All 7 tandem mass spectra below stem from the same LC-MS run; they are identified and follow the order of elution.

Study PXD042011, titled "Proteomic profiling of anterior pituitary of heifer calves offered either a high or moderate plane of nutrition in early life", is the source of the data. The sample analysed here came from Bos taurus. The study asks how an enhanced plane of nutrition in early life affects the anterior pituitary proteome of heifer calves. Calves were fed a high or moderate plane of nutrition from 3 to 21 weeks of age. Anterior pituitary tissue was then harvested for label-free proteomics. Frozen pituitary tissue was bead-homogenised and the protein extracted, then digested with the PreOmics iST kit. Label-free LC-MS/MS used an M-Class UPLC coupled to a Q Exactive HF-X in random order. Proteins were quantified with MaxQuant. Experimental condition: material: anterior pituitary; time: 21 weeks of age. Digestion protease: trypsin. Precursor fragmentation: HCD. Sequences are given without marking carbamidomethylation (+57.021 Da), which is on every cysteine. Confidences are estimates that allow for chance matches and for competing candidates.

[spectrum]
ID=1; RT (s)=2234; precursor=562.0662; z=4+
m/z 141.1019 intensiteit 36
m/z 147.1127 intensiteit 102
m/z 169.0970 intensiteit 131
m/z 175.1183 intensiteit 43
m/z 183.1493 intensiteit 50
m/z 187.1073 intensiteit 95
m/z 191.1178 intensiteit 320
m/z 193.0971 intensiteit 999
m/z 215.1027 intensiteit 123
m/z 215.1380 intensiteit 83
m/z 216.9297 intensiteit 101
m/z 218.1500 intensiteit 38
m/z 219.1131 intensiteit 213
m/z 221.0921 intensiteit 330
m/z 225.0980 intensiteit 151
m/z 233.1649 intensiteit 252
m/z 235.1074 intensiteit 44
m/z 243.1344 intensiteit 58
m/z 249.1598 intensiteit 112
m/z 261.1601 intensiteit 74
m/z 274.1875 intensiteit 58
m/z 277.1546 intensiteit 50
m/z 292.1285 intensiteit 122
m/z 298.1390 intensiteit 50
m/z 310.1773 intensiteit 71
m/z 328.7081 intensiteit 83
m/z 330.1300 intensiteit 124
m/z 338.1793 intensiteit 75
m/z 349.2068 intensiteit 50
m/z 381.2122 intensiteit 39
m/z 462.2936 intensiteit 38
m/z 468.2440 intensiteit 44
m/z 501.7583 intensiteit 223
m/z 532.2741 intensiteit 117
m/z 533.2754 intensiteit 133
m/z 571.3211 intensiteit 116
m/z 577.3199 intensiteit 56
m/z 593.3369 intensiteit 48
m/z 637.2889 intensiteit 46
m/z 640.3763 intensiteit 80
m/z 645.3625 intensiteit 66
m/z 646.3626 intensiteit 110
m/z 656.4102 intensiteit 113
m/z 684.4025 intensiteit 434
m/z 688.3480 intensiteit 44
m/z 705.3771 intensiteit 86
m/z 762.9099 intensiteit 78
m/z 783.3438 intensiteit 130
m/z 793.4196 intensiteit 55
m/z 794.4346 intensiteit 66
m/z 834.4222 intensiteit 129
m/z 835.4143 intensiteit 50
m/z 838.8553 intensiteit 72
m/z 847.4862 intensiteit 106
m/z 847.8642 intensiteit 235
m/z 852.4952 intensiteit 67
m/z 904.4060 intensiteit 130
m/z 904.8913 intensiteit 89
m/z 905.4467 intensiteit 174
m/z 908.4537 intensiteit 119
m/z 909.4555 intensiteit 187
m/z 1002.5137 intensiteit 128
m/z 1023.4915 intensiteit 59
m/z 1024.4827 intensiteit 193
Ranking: {"SHLVGVKPIEADRANVVGEVR": 0.90}
Intensity explained: 9%; Organism: Bos taurus
Ion assignments: 175.12 y1 | 225.10 b2 | 274.19 y2 | 338.18 b3 | 593.34 b6 | 640.38 y6-H2O | 705.38 y13-H2O²⁺ | 762.91 y14²⁺ | 794.43 b15²⁺
Another precursor seems to contribute: ALRETLPAEQDLTTK, charge 3, m/z 562.64; its peaks: 147.11 y1 | 349.21 y3 | 462.29 y4 | 571.32 b5 | 577.32 y5 | 684.40 b6 | 834.42 y7 | 852.50 b8 | 1002.51 y9

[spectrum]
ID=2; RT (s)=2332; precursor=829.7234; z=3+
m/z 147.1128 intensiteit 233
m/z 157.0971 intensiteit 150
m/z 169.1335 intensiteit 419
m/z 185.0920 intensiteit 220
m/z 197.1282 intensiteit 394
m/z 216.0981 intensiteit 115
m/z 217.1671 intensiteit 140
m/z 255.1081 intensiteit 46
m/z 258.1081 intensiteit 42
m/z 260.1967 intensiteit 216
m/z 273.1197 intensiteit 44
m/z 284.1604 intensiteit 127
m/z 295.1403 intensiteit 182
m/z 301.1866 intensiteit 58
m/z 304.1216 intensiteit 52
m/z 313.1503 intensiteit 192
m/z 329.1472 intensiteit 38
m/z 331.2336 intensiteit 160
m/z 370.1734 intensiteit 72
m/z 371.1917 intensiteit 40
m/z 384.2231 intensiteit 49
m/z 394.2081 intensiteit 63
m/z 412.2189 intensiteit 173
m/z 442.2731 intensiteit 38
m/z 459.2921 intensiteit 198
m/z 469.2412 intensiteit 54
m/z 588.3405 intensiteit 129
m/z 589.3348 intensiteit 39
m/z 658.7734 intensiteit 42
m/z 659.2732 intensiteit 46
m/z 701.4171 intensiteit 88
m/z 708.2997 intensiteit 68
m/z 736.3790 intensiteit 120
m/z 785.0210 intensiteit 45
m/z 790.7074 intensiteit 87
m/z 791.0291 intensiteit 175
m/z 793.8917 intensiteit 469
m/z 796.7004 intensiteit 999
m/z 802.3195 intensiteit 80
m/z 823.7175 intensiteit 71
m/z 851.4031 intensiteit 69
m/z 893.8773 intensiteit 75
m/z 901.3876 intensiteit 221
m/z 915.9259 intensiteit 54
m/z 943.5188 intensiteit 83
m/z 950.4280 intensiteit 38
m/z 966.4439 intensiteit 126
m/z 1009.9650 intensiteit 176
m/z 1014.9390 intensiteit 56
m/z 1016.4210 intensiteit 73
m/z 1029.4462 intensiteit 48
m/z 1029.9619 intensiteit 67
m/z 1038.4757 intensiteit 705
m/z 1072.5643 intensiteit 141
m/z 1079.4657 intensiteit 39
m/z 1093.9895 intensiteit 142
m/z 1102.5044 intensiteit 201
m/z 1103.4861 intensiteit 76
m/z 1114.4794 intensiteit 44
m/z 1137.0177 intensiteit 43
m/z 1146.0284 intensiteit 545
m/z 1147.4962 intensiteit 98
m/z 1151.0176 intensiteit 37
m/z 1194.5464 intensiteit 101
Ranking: {"VPSQGSTEDDRQDENQIEQALK": 0.99}
Intensity explained: 88%; Organism: Bos taurus
Ion assignments: 147.11 y1 | 157.10 internal PS-CO | 169.13 a2 | 185.09 internal PS | 197.13 b2 | 216.10 internal SQ | 255.11 internal SQG-H2O | 258.11 internal EQ | 260.20 y2 | 273.12 internal SQG | 284.16 b3 | 295.14 internal PSQ-H2O | 313.15 internal PSQ | 329.15 internal EQA | 331.23 y3 | 370.17 internal PSQG | 371.19 internal QIE | 384.22 a4 | 394.21 b4-H2O | 412.22 b4 | 459.29 y4 | 469.24 b5 | 588.34 y5 | 701.42 y6 | 708.30 b13²⁺ | 736.38 y12²⁺ | 793.89 y13²⁺ | 796.70 y21³⁺ | 823.72 prec-H2O³⁺ | 851.40 y14²⁺ | 893.88 b16²⁺ | 901.39 b9 | 915.93 y15²⁺ | 943.52 y8 | 966.44 y16²⁺ | 1009.97 y17²⁺ | 1014.94 b18²⁺ | 1016.42 b10 | 1029.96 y18-NH3²⁺ | 1038.48 y18²⁺ | 1072.56 y9 | 1093.99 y19-NH3²⁺ | 1102.50 y19²⁺ | 1114.48 b20²⁺ | 1137.02 y20-H2O²⁺ | 1146.03 y20²⁺ | 1194.55 y21²⁺

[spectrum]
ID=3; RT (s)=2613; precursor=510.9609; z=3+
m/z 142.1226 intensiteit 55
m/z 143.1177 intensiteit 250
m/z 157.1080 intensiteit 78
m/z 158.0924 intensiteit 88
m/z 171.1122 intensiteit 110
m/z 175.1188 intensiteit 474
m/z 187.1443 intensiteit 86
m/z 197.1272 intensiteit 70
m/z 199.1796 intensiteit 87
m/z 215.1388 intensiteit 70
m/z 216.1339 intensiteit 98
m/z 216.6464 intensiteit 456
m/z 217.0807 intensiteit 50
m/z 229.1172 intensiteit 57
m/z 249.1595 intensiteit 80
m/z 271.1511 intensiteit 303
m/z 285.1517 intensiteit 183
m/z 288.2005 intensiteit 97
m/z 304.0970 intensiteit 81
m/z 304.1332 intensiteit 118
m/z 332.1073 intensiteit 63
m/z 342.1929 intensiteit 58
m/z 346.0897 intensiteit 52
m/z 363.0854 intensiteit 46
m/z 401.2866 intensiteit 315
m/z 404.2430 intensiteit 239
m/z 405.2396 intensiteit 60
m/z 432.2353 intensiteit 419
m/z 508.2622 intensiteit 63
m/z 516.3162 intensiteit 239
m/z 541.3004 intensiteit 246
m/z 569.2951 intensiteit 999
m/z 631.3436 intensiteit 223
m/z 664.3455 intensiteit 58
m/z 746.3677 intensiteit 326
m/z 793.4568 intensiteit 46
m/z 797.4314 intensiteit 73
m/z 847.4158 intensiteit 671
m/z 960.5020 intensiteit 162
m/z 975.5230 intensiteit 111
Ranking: {"GLVASKPTLATMSVR": 0.90}
Intensity explained: 19%; Organism: Bos taurus
Ion assignments: 143.12 a2 | 157.11 y1-H2O | 158.09 y1-NH3 | 171.11 b2 | 175.12 y1 | 631.34 y12²⁺ | 664.35 y6 | 975.52 y9

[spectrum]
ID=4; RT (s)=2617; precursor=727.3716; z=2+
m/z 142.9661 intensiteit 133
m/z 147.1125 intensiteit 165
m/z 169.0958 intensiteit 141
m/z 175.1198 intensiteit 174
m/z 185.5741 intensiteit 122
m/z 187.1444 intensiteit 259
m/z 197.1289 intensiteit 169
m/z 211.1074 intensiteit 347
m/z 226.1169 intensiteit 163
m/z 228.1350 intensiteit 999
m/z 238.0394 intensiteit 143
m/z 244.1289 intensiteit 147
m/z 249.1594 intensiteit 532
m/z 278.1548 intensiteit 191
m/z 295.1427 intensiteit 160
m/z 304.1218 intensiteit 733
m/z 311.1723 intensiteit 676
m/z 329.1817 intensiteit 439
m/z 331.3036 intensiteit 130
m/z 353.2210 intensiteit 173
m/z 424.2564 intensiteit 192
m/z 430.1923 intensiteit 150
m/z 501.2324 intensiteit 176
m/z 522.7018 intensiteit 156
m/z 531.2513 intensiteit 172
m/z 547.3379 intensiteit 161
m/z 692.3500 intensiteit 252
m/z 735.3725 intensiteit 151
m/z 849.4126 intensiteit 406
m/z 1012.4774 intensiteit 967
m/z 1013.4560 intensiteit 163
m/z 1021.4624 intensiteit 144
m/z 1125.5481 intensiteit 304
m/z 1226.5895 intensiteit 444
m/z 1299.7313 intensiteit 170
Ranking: {"VQTIYGGTNEIMK": 0.99}
Intensity explained: 53%; Organism: Bos taurus
Ion assignments: 147.11 y1 | 211.11 b2-NH3 | 228.14 b2 | 278.15 y2 | 311.17 b3-H2O | 329.18 b3 | 424.26 b4-H2O | 735.37 y6 | 849.41 y8 | 1012.48 y9 | 1125.55 y10 | 1226.59 y11

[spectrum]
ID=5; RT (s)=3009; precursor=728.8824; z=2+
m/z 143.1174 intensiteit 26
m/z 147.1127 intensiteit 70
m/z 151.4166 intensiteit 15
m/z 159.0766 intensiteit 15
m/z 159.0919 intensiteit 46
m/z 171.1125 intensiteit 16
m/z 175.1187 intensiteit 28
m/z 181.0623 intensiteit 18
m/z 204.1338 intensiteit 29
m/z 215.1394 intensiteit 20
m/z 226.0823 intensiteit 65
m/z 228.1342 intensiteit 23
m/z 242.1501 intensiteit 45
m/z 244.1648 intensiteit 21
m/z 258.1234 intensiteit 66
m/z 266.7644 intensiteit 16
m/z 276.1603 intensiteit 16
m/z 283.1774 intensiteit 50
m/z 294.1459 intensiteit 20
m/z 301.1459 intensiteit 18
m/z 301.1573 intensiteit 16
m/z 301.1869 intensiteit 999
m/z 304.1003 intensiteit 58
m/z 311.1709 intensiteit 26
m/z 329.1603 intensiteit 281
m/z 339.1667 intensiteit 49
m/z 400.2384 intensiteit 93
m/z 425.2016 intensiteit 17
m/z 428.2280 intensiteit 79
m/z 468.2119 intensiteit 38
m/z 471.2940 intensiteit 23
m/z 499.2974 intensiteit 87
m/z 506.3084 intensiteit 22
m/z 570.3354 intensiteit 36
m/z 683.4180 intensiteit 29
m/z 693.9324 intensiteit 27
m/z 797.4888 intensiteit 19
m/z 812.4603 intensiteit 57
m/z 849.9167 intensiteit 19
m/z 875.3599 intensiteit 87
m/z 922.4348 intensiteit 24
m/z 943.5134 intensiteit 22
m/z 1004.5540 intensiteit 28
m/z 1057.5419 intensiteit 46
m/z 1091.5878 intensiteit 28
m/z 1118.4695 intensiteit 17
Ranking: {"TGLQNMELAPVQR": 0.90}
Intensity explained: 11%; Organism: Bos taurus
Ion assignments: 159.08 b2 | 175.12 y1 | 244.16 a3 | 499.30 y4 | 570.34 y5 | 683.42 y6 | 812.46 y7 | 1057.54 y9

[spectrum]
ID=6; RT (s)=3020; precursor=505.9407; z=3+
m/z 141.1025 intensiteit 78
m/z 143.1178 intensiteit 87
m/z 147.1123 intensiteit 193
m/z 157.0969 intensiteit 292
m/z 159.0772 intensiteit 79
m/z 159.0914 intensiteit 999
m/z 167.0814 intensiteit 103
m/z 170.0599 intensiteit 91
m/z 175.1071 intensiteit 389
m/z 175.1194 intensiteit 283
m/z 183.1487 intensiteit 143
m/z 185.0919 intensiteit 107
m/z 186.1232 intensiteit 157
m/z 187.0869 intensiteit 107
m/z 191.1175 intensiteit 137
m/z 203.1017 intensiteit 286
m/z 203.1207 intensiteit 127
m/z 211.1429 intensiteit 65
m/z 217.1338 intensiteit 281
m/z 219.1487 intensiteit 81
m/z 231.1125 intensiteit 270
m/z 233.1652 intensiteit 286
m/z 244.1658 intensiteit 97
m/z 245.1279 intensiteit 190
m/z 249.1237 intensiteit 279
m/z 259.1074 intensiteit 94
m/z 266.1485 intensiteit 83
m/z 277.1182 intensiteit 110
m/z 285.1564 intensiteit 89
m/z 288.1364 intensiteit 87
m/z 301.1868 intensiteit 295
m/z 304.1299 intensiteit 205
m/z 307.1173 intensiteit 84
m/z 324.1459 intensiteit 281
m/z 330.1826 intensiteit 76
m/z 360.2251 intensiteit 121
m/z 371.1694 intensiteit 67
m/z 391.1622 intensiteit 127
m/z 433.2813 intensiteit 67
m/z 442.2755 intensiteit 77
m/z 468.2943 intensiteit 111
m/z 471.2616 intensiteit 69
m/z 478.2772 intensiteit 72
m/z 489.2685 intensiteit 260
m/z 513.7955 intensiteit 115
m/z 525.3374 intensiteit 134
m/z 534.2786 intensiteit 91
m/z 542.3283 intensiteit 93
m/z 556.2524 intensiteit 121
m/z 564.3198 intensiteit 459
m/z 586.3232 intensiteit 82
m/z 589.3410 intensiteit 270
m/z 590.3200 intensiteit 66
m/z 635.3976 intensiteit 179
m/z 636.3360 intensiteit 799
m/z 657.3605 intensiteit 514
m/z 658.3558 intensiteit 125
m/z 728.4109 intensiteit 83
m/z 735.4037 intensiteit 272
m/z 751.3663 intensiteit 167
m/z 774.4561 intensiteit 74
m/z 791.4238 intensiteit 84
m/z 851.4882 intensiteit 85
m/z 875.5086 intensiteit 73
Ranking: {"TTWTASPFRPPVR": 0.99}
Intensity explained: 32%; Organism: Bos taurus
Ion assignments: 159.09 immonium W | 175.11 a2 | 175.12 y1 | 185.09 b2-H2O | 186.12 y3²⁺ | 203.10 b2 | 371.17 b3-H2O | 468.29 y4 | 478.28 y8²⁺ | 513.80 y9²⁺ | 564.32 y10²⁺ | 657.36 y11²⁺ | 851.49 y7-NH3

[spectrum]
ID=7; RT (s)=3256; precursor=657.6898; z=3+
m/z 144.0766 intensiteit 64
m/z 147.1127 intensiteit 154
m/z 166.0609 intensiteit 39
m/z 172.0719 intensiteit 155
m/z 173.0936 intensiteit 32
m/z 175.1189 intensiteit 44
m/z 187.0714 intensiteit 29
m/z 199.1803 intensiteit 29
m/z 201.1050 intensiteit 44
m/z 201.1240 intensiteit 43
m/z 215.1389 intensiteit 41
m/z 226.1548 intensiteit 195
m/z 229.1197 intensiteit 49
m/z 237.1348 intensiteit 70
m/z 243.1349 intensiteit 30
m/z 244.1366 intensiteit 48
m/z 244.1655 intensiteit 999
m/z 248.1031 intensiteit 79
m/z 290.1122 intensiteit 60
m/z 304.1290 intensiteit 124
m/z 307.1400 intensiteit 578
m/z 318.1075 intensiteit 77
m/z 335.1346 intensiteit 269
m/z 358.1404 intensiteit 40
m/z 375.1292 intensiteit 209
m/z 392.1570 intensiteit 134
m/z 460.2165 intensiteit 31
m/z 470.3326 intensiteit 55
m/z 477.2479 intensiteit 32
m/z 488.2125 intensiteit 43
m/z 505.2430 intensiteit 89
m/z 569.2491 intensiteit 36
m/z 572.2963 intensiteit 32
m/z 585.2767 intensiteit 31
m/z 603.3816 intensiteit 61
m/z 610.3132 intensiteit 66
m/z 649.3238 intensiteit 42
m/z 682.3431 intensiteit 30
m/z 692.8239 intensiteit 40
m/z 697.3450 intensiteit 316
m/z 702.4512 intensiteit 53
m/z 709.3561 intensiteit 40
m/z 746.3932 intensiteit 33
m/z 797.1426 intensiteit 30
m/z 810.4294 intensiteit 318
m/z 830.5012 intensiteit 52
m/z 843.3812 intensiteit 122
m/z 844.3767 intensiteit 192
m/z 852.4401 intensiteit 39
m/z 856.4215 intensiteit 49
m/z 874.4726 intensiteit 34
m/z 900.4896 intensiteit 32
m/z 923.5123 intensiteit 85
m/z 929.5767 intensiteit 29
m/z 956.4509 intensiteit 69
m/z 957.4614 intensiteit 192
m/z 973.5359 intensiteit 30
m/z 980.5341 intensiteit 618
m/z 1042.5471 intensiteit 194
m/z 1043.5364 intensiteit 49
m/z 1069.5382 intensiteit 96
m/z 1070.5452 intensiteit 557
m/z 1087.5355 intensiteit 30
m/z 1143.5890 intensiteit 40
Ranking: {"VHLEETFGEVQVTLNKK": 0.90}
Intensity explained: 7%; Organism: Bos taurus
Ion assignments: 147.11 y1 | 237.13 b2 | 603.38 y5 | 702.45 y6 | 709.36 b6 | 830.50 y7 | 856.42 b7 | 929.58 y8